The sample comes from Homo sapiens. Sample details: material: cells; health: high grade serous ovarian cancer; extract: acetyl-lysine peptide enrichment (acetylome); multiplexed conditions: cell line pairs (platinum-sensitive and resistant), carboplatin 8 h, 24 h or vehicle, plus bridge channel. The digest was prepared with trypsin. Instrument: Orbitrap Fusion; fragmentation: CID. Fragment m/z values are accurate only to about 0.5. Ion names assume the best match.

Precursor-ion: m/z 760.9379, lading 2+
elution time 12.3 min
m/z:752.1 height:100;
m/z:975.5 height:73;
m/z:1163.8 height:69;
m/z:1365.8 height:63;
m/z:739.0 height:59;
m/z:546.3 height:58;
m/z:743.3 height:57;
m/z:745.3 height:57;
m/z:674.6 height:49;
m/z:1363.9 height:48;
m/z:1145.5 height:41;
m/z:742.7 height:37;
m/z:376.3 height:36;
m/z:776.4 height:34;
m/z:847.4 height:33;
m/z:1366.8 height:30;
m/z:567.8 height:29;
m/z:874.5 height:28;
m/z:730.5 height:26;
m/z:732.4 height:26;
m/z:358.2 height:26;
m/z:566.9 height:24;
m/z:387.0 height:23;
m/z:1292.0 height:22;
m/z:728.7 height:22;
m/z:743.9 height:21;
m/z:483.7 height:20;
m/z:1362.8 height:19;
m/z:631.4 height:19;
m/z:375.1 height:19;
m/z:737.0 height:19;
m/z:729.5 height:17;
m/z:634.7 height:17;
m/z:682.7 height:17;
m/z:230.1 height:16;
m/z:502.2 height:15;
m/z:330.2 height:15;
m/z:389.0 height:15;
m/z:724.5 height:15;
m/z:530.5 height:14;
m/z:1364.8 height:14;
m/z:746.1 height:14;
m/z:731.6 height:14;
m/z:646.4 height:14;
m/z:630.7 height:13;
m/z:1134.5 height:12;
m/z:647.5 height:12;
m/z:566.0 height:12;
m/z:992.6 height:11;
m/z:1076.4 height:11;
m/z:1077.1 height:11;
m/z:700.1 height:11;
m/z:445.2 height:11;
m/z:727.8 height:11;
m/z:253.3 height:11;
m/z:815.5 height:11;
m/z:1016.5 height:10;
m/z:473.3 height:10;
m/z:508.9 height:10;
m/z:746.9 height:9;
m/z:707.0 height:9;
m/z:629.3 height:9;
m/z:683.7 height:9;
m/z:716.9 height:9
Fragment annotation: 376.3 y1, 674.6 y3, 745.3 y4, 874.5 y5, 975.5 y6, 1163.8 y8, 358.2 b1, 445.2 b2, 776.4 b5, 847.4 b6, 1145.5 b8, 629.3 b4-18, 330.2 a1, 546.3 y2 or b3, 752.1 prec-18^2+, 746.1 y4 isotope
Candidate: (+229.16)-QSTTEAQK(+42.01)K(+229.16) [99%]
Monoisotopic mass: 1519.8612 Da | Precursor error: +0.1 ppm | Bonds covered: 7 of 8 | Organism: Homo sapiens | Observed mass: 1519.861 Da | Order not fixed by the main ion series: Q7-K8